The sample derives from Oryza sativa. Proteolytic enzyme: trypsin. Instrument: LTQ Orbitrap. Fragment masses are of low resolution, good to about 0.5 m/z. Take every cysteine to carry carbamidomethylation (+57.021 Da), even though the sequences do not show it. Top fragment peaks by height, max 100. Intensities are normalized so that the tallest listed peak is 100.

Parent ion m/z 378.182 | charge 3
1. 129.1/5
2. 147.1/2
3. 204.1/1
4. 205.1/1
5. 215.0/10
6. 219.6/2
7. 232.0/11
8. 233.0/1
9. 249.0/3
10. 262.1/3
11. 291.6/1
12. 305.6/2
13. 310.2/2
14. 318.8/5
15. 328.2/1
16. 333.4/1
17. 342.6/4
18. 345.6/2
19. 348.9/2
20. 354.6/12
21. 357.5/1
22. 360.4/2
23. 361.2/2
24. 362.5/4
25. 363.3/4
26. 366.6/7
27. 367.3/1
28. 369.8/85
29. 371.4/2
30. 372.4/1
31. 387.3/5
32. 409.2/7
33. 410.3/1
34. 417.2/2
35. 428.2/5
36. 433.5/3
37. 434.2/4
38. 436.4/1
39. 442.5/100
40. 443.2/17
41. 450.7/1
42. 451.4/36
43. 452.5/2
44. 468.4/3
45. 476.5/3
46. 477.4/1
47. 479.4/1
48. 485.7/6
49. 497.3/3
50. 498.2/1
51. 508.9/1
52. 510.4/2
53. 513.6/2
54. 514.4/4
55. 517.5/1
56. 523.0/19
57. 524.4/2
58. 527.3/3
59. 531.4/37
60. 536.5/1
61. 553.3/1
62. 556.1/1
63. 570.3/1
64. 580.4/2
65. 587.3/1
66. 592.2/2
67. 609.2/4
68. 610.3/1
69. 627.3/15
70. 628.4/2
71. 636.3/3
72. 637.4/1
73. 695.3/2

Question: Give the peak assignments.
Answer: 215.0 = b2-NH3 | 232.0 = b2 | 249.0 = b4²⁺ | 318.8 = y5²⁺ | 354.6 = y8³⁺ | 387.3 = y6²⁺ | 409.2 = y3 | 410.3 = y3 isotope | 451.4 = y7²⁺ | 497.3 = b4 | 498.2 = b4 isotope | 523.0 = y4 or y8-NH3²⁺ | 531.4 = y8²⁺ | 636.3 = y5 | 637.4 = y5 isotope

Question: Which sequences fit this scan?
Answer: ACQHLNFSR - confident, 99%

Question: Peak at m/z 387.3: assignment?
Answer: It is y6²⁺ at m/z 387.3: the last 6 residues (HLNFSR), charge 2+.

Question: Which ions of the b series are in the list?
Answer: b2 and b4.

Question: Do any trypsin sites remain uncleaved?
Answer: There are none.